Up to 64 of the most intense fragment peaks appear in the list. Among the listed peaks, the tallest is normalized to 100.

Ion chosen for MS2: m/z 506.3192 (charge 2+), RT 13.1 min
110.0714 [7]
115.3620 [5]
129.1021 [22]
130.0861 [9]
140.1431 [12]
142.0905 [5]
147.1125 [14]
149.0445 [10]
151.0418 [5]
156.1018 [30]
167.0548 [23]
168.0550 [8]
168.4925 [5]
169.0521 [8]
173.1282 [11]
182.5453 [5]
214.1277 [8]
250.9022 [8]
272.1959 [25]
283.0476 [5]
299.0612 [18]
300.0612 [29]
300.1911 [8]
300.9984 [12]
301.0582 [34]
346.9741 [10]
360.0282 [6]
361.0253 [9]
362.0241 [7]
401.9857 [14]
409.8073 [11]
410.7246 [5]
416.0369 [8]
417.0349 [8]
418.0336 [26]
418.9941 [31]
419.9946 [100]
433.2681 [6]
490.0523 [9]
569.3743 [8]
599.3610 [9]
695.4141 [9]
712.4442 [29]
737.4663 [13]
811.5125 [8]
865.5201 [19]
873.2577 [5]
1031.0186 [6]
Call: K[Lactyl]VLRPAQK
Certainty: 90%
Error: +0.2 ppm
Share of listed intensity explained: 28%
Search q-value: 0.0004
Neutral mass: 1010.624 Da
Order not fixed by the main ion series: P5-A6
Peak identities:
147.1125  y1
599.3610  y5
712.4442  y6
811.5125  y7
300.1911  b2
569.3743  b4
737.4663  b6
865.5201  b7
433.2681  b7^2
129.1021  y1-H2O
130.0861  y1-NH3
695.4141  y6-NH3
173.1282  a1
272.1959  a2

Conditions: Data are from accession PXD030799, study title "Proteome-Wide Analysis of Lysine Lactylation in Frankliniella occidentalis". In terms of species, the sample is from Frankliniella sp. BIOUG14947-G11. Conditions of this sample: material: whole insect; extract: anti-lactyllysine immunoaffinity enrichment. The peptides result from digestion with trypsin. Instrument used: Q Exactive HF. Fragmentation used: HCD.